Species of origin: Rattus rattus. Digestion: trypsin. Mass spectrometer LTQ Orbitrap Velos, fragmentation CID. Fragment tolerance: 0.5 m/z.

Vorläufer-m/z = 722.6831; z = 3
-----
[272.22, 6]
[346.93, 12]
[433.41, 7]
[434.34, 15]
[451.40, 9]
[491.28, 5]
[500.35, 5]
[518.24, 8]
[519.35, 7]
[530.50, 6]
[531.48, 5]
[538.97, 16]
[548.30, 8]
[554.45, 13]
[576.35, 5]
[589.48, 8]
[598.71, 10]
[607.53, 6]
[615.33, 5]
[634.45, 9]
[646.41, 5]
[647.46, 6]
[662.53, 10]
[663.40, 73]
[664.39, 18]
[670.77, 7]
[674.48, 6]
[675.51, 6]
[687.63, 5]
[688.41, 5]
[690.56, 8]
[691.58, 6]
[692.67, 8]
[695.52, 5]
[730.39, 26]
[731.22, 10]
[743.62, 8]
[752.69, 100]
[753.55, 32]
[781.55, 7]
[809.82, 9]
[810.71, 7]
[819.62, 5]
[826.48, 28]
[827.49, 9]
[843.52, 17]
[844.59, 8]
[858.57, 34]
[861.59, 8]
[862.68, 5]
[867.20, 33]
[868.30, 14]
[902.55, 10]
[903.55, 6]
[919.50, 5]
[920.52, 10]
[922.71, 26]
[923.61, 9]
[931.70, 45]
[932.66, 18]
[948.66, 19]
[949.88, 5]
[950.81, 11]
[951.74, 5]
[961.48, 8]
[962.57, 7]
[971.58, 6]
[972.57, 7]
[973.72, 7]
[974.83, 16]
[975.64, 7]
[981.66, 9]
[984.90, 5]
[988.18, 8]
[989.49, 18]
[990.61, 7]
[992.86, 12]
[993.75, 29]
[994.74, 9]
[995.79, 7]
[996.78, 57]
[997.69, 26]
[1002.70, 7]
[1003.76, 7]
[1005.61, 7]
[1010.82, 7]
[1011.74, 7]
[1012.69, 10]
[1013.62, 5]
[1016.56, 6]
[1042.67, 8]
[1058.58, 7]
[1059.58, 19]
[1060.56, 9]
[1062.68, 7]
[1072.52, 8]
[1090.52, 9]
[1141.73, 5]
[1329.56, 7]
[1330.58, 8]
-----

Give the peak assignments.
y2-H2O (272.22), y5^2 (346.93), b1 (434.34), y9^2 (538.97), b2 (548.30), y10^2 (589.48), b3-NH3 (646.41), b3 (663.40), b3 13C (664.39), y5-H2O (674.48), y5 (692.67), y12^2 (752.69), y13^2 (809.82), b4 (826.48), b4 13C (827.49), y14^2 (867.20), b5-H2O (971.58), b5-NH3 (972.57), b5 (989.49), b5 13C (990.61), b14^2 (996.78), b6-H2O (1072.52), b6 (1090.52)

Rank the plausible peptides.
[+304.2054]-ENDYYTPTGEFRVDR, high

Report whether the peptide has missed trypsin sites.
1: after R12.

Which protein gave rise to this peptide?
Dolichyl-diphosphooligosaccharide--protein glycosyltransferase subunit STT3A (Stt3a, A0A8I6AND0, Rattus norvegicus), residues 662 to 676.